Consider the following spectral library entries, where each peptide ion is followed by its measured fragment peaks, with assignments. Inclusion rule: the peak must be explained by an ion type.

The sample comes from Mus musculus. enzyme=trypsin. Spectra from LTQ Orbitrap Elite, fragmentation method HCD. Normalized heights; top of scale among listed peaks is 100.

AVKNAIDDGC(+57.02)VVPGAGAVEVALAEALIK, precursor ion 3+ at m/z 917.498
129.102	31	y1-H2O+
147.113	15	y1+
155.081	11	internal PG
226.119	21	internal PGA
283.142	14	internal PGAG
354.178	29	internal PGAGA
444.319	10	y4+
453.246	20	internal PGAGAV
522.746	9	b10++
573.364	12	y5+
597.371	10	b6+
644.398	21	y6+
754.937	100	y16++
757.482	16	y7+
828.519	32	y8+
912.449	10	b19++
927.588	20	y9+
953.477	12	b20-NH3++
1044.487	21	b10+
1056.626	37	y10+
1126.523	9	b11-NH3+
1143.541	32	b11+
1155.692	27	y11+
1225.578	12	b12-NH3+
1242.614	68	b12+
1283.746	16	y13+
1508.862	76	y16+
Assignment confidence: very high, 99%

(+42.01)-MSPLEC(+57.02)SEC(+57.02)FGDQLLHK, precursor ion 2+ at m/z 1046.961
120.081	12	imm. F
129.102	36	y1-H2O+
147.113	25	y1+
157.097	12	internal SP-CO
174.058	19	b1+
183.149	55	internal PL-CO
185.092	12	internal SP
211.144	52	internal PL
251.151	20	internal LH
261.090	18	b2+
266.161	42	y2-H2O+
280.167	12	internal SPL-H2O
284.172	83	y2+
298.176	25	internal SPL
340.133	50	b3-H2O+
340.187	100	internal PLE
358.144	31	b3+
397.255	26	y3+
427.219	49	internal SPLE
471.228	25	b4+
500.216	19	internal PLEC(+57.02)
510.340	20	y4+
582.258	14	b5-H2O+
587.251	13	internal PLEC(+57.02)S
600.272	18	b5+
638.398	33	y5+
753.422	18	y6+
802.847	12	y13-H2O++
803.338	14	y13-NH3++
810.447	52	y7+
811.856	18	y13++
907.911	17	y15-H2O++
916.918	100	y15++
957.517	39	y8+
960.438	28	y16++
960.932	40	y16++ iso1
1100.512	17	y9-NH3+
1117.545	47	y9+
1246.584	23	y10+
1333.617	55	y11+
1476.636	20	y12-NH3+
1493.648	67	y12+
1604.676	20	y13-H2O+
1622.689	31	y13+
1623.696	35	y13+ iso1
Assignment confidence: very high, 99%

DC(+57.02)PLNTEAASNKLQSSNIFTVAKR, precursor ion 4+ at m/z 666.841
120.081	46	imm. F
175.119	51	y1+
248.070	56	a2+
276.065	92	b2+
325.186	54	internal PLN
374.253	27	y3+
473.319	28	y4+
574.367	73	y5+
598.075	27	y22++++
598.326	59	y22++++ iso1
721.432	100	y6+
727.056	30	y20+++
797.097	95	y22+++
846.974	33	y15++
882.490	38	y16++
918.002	63	y17++
982.532	35	y18++
1033.047	38	y19++
1081.569	31	y20-NH3++
1090.076	70	y20++
1122.624	45	y10+
Assignment confidence: very high, 99%

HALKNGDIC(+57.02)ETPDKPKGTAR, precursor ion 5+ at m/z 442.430
133.043	9	imm. C(cam)
175.119	12	y1+
209.103	10	b2+
323.854	16	y9+++
341.182	7	internal PDK
368.690	11	b7++
379.238	17	y7++
404.225	9	y4+
413.864	6	b11+++
425.231	16	b8++
428.234	8	y8-NH3++
436.751	11	y8++
438.232	20	internal PDKP
476.271	10	y9-H2O++
485.278	100	y9++
505.247	12	b9++
535.800	12	y10++
569.769	10	b10++
600.325	6	y11++
629.373	49	y6+
Assignment confidence: very high, 99%

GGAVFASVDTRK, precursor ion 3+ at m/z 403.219
120.081	79	imm. F
129.066	4	internal GA
129.102	10	y1-H2O+
130.086	3	y1-NH3+
131.082	3	internal AS-CO
141.066	30	internal AS-H2O
143.118	37	internal AV-CO
147.113	5	y1+
158.093	2	a3+
159.076	5	internal AS
159.113	11	internal SV-CO
171.113	13	internal AV
186.087	38	b3+
187.108	4	internal SV
191.118	50	internal FA-CO
202.635	5	y3++
219.113	34	internal FA
219.149	36	internal VF-CO
228.135	3	internal GAV
247.144	23	internal VF
257.161	17	a4+
260.148	3	y4++
285.156	5	b4+
288.135	8	internal FAS-H2O
303.214	3	y2+
306.145	9	internal FAS
309.683	9	y5++
318.182	9	internal AVF
341.526	2	y9+++
344.193	7	y6-H2O++
353.199	37	y6++
379.712	7	y7-H2O++
388.717	47	y7++
453.246	15	y8-H2O++
462.252	77	y8++
501.276	3	y4-H2O+
511.786	19	y9++
519.289	55	y4+
547.304	4	y10++
618.357	28	y5+
687.378	5	y6-H2O+
688.370	4	y6-NH3+
705.389	100	y6+
758.416	5	y7-H2O+
776.426	71	y7+
923.493	19	y8+
Assignment confidence: very high, 99%